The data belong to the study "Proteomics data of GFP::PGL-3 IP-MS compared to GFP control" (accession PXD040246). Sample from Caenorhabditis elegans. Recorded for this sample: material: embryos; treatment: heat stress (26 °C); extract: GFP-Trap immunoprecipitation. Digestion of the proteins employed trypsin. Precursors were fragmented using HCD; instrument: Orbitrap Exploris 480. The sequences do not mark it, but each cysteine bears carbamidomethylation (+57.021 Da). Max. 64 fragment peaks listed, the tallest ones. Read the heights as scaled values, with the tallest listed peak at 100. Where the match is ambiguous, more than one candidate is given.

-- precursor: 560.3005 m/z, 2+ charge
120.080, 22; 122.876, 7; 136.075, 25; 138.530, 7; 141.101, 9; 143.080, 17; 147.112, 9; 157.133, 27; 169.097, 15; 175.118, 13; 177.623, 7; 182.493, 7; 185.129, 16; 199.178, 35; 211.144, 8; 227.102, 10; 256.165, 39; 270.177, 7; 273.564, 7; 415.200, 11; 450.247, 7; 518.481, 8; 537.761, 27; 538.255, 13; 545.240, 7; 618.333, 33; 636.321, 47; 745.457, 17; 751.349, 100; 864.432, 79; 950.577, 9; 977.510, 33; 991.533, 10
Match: AAIIDWFQR - 0.99
Modifications: none
Monoisotopic mass: 1118.5873 Da
Mass error: -0.7 ppm
Matched intensity: 58%
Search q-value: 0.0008
From protein: SH2 domain-containing protein (CELE_F13B12.6, K8ESG0)
Residues: 368-376
Taxon: Caenorhabditis elegans
Precursor neutral mass: 1118.586 Da
Residues the ladder does not order: F7-Q8
Annotation:
ion	m/z
y5	751.349
y6	864.432
y4	636.321
b3	256.165
y7	977.510
int(AI-28)	157.133
imm. F	120.080
b2	143.080
int(AI)	185.129
y1	175.118
y3	450.247